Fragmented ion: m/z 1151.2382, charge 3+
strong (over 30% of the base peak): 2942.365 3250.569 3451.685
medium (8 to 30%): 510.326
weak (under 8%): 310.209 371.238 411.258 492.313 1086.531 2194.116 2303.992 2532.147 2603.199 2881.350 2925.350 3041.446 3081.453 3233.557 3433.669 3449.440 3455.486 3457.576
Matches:
  TVPLVPELAVQNSQTHSDYLSSENQDEVPVR [possible]
Fragment matches: 3451.685 p, 2942.365 y26, 510.326 b5, 3041.446 y27, 3233.557 y29-H2O, 492.313 b5-H2O, 310.209 int(VPL), 3081.453 b28, 371.238 y3, 2603.199 y23, 2532.147 y22, 411.258 b4, 2925.350 y26-NH3

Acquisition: Proteins were cut into peptides with trypsin. For these measurements the instrument was timsTOF Pro.